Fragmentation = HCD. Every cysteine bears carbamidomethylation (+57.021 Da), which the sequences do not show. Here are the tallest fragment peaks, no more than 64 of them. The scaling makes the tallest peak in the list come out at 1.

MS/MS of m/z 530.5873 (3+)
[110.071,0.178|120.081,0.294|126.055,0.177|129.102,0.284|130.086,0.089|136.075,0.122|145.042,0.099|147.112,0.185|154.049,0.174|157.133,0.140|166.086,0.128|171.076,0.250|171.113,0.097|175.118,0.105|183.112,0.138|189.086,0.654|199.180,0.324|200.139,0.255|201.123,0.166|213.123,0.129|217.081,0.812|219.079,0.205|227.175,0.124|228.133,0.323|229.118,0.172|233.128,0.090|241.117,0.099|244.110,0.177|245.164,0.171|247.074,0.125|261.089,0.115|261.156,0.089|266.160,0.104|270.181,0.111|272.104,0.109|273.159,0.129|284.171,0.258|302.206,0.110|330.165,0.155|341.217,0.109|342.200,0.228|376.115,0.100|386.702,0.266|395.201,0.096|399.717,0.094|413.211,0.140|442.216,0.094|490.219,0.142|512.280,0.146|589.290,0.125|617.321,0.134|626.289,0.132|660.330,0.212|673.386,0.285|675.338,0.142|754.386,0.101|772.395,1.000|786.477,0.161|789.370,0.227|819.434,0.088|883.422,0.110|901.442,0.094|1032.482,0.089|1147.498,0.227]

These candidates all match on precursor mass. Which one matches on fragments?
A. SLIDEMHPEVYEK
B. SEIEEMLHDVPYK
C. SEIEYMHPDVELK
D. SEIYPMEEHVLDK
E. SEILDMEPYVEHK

SEILDMEPYVEHK, labeled E. Matches among the b and y ions: 4 for A, 3 for B, 3 for C, 3 for D and 12 for E.

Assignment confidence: high, 99%
Labelled peaks: {"y6": 772.395, "b2": 217.081, "a2": 189.086, "IL-CO internal": 199.180, "y1-H2O": 129.102, "y6++": 386.702, "y2": 284.171, "ILD internal": 342.200, "y9": 1147.498, "DM-CO internal": 219.079, "y1": 147.112, "imm. H": 110.071, "LD internal": 229.118, "LD-CO internal": 201.123, "b3": 330.165, "y4": 512.280, "y5": 675.338, "y3": 413.211, "PYVEH internal": 626.289, "DM internal": 247.074, "IL internal": 227.175, "imm. Y": 136.075, "ME internal": 261.089, "y7-H2O": 883.422, "y2-H2O": 266.160, "y6-H2O": 754.386, "DME internal": 376.115, "y3-H2O": 395.201, "y7": 901.442, "y7-H2O++": 442.216, "y1-NH3": 130.086, "y8": 1032.482}